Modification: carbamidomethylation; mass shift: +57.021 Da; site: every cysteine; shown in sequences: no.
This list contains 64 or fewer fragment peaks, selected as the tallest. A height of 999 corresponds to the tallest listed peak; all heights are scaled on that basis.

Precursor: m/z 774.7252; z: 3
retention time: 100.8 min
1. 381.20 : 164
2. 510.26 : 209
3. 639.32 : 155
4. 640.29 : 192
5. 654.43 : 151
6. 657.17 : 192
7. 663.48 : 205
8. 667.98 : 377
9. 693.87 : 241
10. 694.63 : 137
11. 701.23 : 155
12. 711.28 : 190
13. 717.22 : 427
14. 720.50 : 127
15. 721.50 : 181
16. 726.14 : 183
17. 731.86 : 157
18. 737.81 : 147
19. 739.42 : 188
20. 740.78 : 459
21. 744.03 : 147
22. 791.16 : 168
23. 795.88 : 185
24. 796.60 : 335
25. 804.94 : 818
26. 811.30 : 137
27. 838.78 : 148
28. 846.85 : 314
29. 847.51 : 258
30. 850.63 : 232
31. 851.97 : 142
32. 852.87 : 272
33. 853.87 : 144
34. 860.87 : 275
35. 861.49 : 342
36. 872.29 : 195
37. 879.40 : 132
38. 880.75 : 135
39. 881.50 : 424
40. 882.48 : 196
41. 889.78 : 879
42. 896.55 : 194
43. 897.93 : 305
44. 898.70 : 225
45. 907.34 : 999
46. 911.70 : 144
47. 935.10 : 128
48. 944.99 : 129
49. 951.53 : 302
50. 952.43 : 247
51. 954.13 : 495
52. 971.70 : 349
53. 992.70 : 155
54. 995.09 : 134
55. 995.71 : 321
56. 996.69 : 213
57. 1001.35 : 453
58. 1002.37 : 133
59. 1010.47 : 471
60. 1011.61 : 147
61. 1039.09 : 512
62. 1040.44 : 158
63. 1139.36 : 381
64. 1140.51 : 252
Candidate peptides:
1) [Acetyl]-SNHEEEIEELAQRIGKIEVG, probability 0.99
Precursor mass error: +1.7 ppm
Share of listed intensity explained: 32%
Cleavages seen: 9 of 19
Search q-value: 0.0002
Protein match: Signal recognition particle subunit srp72 (srp72, O59787)
Residues whose order the peaks leave open: S1-N2, E6-I7, L10-I14, K16-G20
Interpreted peaks: b3 (381.20); b4 (510.26); b5 (639.32); y12 2+ (657.17); y13 2+ (721.50); b14 2+ (860.87); b7 (881.50); b7 isotope (882.48); b15 2+ (889.78); y16 2+ (907.34); y17 2+ (971.70); b8 (1010.47); b8 isotope (1011.61); y18 2+ (1040.44); b9 (1139.36); b9 isotope (1140.51)

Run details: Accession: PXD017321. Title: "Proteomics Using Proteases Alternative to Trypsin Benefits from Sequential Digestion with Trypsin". Taxon: Schizosaccharomyces pombe OY26. The sample: strain: oy26; material: whole cell lysate; extract: in-gel digest with AspN. Digestion enzyme: Asp-N. Mass spectrometer: LTQ Orbitrap Elite. Fragmentation method: CID. MS2 resolution: low (0.5 m/z tolerance).